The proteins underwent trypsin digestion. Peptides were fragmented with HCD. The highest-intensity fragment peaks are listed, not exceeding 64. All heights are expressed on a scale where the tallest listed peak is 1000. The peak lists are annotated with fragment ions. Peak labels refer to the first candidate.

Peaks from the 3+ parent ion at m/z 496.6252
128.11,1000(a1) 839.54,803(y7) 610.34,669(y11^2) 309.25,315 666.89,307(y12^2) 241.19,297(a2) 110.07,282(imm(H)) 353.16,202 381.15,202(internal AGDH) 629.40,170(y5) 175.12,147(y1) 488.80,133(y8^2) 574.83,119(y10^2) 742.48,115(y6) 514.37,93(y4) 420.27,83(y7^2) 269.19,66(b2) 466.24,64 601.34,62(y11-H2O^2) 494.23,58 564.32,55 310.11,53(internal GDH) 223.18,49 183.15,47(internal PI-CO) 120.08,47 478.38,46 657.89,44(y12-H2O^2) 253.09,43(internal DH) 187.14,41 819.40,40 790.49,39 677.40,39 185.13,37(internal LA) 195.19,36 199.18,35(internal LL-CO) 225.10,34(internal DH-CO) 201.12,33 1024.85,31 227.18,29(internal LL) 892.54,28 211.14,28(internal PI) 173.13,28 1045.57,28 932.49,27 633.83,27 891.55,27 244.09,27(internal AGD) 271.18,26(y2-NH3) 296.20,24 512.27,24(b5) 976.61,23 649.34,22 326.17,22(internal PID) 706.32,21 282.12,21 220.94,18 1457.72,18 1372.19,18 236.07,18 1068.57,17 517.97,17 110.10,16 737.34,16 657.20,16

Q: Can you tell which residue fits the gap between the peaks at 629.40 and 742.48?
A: gap=113.08; residue=leucine or isoleucine (L/I); residue mass=113.08

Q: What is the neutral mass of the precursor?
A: 1486.854 Da, calculated as (m/z − 1.00728) × 3.

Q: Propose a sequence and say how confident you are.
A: {"(+42.01)-LLAGDHPIDLLLR": "very strong, 99%"}